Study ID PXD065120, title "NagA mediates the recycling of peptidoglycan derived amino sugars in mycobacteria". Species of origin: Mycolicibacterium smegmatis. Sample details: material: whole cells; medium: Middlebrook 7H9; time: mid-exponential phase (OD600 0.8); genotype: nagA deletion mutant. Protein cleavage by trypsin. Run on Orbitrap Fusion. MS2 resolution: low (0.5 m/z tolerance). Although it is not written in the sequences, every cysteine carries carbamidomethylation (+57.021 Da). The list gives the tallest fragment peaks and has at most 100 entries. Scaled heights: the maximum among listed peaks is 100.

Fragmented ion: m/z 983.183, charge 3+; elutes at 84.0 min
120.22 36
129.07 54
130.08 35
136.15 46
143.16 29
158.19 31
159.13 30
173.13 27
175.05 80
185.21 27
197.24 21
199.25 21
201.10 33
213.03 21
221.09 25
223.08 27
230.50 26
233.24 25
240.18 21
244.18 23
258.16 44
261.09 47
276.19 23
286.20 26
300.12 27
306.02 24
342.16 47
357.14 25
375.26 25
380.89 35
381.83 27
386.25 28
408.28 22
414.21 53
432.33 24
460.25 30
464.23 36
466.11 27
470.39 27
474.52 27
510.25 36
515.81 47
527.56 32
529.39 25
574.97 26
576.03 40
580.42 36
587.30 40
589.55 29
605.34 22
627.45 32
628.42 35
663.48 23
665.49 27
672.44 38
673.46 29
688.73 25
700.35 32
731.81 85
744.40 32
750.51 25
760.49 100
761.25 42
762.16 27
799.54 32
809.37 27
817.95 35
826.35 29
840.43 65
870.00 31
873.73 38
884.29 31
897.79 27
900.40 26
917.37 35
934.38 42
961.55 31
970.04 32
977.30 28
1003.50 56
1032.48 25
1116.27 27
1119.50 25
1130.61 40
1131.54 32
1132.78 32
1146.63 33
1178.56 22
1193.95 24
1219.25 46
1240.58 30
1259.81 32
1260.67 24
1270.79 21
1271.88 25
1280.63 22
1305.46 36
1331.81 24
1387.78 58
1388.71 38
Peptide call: VADKIEAGM[+15.9949]VFVNAVGAEGAELPFGGVKR
Probability correct: 0.99
Modified residues: oxidation on M9
Elemental formula: C131H211N35O40S
Matched intensity: 29%
Backbone bonds with an ion: 13 of 28
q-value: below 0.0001
Order taken from the database: V1-D3, I5-E6, A7-V10, V12-A14, G19-L22, F24-K28
Peaks accounted for:
mz,ion
120.22,imm(F)
143.16,a2
175.05,y1
258.16,a3
286.20,b3
380.89,y7++
386.25,a4
414.21,b4
515.81,b10++
589.55,b11++
663.48,y6
731.81,b14++
744.40,y15++
760.49,y7
809.37,b16++
977.30,precursor-H2O+++
1130.61,y11
1131.54,y11 iso1
1146.63,y23++
1259.81,y12
1260.67,y12 iso1
1331.81,y26++
1387.78,y14
1388.71,y14 iso1